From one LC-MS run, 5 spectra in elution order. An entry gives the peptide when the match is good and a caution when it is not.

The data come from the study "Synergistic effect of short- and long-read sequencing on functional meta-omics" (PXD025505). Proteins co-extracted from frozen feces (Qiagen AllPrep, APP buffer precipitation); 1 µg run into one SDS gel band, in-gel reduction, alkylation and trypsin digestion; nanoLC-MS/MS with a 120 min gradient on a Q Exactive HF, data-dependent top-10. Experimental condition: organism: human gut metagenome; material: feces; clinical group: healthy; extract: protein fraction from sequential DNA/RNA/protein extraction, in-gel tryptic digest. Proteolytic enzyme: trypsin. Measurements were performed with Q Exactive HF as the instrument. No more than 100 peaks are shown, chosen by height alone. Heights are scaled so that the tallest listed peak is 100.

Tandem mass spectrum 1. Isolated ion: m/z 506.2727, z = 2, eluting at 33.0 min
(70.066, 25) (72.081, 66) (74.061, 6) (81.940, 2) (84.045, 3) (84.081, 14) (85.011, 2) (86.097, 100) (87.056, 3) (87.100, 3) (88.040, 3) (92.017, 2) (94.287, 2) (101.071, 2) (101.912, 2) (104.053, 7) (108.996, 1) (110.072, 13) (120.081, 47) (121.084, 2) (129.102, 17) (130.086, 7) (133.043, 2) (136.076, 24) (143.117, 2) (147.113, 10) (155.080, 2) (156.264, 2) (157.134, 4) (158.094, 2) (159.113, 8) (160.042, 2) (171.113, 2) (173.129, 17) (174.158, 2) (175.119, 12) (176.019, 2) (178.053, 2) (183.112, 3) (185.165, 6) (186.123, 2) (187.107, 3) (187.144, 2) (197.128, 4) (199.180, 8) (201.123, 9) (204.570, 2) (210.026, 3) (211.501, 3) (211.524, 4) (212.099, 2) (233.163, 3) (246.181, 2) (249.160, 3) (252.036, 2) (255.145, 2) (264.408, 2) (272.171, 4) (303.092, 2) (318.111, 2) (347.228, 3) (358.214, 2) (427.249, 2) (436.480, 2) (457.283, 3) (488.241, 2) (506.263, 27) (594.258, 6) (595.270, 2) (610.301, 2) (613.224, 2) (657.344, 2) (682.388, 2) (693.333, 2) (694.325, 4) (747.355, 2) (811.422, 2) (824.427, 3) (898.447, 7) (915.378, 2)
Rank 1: ISSDYVTVK
Est. probability: 55%
Alternative assignments: another sequence or form (confidence 45%)
Assigned peaks: imm V at 72.08, imm T at 74.06, imm K-NH3 at 84.08, imm L/I at 86.10, imm L/I 13C at 87.10, imm D at 88.04, y1-H2O at 129.10, y1-NH3 at 130.09, imm Y at 136.08, y1 at 147.11, a2 at 173.13, b2-H2O at 183.11, b2 at 201.12, y2 at 246.18, y3 at 347.23, y7 at 811.42, y8 at 898.45

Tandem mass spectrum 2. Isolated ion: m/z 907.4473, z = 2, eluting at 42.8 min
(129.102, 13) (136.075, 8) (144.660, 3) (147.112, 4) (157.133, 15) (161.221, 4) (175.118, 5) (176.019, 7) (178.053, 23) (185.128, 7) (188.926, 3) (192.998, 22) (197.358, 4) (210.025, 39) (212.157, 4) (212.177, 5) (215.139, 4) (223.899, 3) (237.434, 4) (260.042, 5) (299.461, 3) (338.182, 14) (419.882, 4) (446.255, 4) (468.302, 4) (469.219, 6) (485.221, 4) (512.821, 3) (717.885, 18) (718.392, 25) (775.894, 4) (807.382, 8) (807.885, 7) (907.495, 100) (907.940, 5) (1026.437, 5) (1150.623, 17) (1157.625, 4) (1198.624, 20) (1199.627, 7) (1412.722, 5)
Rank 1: unassigned

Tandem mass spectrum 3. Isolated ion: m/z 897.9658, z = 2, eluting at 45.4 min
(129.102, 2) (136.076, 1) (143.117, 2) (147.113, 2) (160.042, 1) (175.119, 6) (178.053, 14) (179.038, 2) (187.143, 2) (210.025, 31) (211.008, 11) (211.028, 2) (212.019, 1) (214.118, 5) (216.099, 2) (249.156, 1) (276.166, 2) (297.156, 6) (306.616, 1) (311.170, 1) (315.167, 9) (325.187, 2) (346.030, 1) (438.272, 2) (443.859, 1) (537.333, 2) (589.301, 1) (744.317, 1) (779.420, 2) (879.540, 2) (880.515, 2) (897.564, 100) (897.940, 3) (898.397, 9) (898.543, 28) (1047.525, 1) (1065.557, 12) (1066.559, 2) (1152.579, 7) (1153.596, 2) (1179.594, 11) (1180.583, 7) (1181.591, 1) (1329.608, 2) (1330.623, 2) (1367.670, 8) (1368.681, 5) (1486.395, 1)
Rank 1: VNTISQSPTFTTAGSGVK
Est. probability: 90%
Modified residues: none; Precursor error: +0.6 ppm; Share of listed intensity explained: 19%; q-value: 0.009; Order not fixed by the main ion series: V1-N2, S5-Q6, P8-V17
Assigned peaks: y1-H2O at 129.10, y1 at 147.11, b2 at 214.12, int. AGS at 216.10, b3-H2O at 297.16, b3 at 315.17, y11-H2O at 1047.53, y11 at 1065.56, y11 13C at 1066.56, y12 at 1152.58, y14 at 1367.67, y14 13C at 1368.68

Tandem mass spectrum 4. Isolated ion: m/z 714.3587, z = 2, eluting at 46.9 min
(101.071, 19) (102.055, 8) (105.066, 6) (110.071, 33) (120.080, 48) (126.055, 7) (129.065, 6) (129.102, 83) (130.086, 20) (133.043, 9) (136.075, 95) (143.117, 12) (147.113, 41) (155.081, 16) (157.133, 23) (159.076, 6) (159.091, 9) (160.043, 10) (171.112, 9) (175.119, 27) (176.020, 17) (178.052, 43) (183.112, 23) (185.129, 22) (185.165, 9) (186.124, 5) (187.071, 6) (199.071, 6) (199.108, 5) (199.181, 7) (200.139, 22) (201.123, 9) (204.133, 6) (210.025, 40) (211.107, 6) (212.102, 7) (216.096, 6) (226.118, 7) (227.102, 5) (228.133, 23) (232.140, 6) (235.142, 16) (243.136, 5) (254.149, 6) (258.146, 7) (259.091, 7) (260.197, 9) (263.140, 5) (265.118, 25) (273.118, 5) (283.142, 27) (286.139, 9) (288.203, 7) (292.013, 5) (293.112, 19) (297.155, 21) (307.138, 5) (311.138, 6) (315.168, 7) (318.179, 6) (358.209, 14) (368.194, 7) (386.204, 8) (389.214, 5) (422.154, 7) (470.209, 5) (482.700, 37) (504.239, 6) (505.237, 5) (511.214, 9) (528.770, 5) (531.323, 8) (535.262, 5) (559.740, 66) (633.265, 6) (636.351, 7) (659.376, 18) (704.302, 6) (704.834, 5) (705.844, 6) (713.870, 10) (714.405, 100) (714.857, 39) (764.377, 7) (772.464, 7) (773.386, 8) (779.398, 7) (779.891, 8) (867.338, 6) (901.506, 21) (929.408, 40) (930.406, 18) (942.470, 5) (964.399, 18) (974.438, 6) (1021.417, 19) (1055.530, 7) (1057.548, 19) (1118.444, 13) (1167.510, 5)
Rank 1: LNSAIPQAYYC[+57.0215]K
Est. probability: 90%
Modified residues: carbamidomethylation on C11; Precursor error: +8.0 ppm; Share of listed intensity explained: 30%; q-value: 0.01; Order not fixed by the main ion series: L1-N2, P6-Q7
Assigned peaks: imm Q at 101.07, y1-H2O at 129.10, y1-NH3 at 130.09, imm C(cam) at 133.04, imm Y at 136.08, y1 at 147.11, a2 at 200.14, b2-NH3 at 211.11, b2 at 228.13, int. NSA at 273.12, b3-H2O at 297.16, y2 at 307.14, b3 at 315.17, a4 at 358.21, b4-H2O at 368.19, b4 at 386.20, y3 at 470.21, y4 at 633.27, y5 at 704.30, p-NH3 2+ at 705.84, y7 at 929.41, y7 13C at 930.41

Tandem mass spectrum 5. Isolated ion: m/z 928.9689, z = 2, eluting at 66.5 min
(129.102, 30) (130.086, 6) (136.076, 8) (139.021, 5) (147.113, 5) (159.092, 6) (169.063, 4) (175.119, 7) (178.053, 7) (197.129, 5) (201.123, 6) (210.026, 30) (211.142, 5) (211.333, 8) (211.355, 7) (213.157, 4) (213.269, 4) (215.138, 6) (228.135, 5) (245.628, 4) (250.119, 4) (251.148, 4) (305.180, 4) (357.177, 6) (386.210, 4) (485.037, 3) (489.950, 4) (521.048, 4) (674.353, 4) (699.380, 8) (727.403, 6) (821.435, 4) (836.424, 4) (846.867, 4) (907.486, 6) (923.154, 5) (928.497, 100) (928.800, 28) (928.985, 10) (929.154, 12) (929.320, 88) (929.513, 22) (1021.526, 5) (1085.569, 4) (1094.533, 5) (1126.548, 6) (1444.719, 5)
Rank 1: no peptide assigned